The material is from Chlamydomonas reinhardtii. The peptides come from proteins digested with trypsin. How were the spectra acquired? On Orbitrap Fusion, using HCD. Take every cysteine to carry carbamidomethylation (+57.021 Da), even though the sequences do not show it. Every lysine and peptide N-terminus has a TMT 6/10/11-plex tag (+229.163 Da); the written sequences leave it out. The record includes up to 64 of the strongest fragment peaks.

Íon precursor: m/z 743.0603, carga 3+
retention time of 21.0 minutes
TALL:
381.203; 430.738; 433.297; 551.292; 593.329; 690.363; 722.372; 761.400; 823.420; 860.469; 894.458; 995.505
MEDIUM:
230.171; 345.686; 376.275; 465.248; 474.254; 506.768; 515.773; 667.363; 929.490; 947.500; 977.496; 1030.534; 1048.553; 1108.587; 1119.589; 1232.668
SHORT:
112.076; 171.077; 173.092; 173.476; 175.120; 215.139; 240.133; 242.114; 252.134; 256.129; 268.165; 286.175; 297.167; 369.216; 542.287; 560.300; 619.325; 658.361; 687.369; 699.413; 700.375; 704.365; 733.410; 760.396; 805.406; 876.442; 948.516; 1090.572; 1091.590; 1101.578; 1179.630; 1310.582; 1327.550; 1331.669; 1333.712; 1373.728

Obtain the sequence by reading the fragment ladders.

Charge 3+ and m/z 743.0603 put the neutral mass of the precursor at 2226.159 Da.

Beginning at water plus a proton (19.018), read the y ions from the C-terminus:
y1 376.275: +357.257 = K(+229.16)
y2 433.297: +57.022 = G
y3 593.329: +160.032 = C(+57.02)
y4 722.372: +129.043 = E
y5 823.420: +101.048 = T
y6 894.458: +71.038 = A
y7 995.505: +101.047 = T
y8 1108.587: +113.082 = L/I
y9 1179.630: +71.043 = A
From the last y ion up to MH+: 1047.54 = residues not identified by this step

The b ladder begins at 1.007 (a proton) and is read from the N-terminus:
b(n) 619.325: +618.318 = residues not identified by this step
b(n) 690.363: +71.038 = A
b(n) 761.400: +71.037 = A
b(n) 860.469: +99.069 = V
b(n) 947.500: +87.031 = S
b(n) 1048.553: +101.053 = T
b(n) 1119.589: +71.036 = A
b(n) 1232.668: +113.079 = L/I
b(n) 1333.712: +101.044 = T

Partial sequence: {618.318}AAVSTALTATECGK. Mass does not tell L from I, so L stands for either.

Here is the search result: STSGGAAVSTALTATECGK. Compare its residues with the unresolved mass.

618.318 Da is (+229.16)-STSGG, whose residues add up to 618.318.
Whole peptide: calculated 2226.157 Da, measured 2226.159.

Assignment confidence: high, 99%
Fragment ions: {"761.40": "b(7)", "823.42": "y(5)", "593.33": "y(3)", "860.47": "b(8)", "995.51": "y(7)", "894.46": "y(6)", "722.37": "y(4)", "690.36": "b(6)", "433.30": "y(2)", "1119.59": "b(11)", "1108.59": "y(8)", "947.50": "b(9)", "977.50": "y(7)-H2O", "1048.55": "b(10)", "1232.67": "b(12)", "929.49": "b(9)-H2O", "376.28": "y(1)", "230.17": "cleaved tag", "1030.53": "b(10)-H2O", "619.33": "b(5)", "876.44": "y(6)-H2O", "1101.58": "b(11)-H2O", "1090.57": "y(8)-H2O", "704.37": "y(4)-H2O", "1179.63": "y(9)", "1091.59": "a(11)", "268.17": "internal-TAL-H2O", "173.09": "internal-TA", "215.14": "internal-LT", "1333.71": "b(13)", "733.41": "a(7)", "297.17": "y(3)++", "805.41": "y(5)-H2O", "286.18": "internal-TAL"}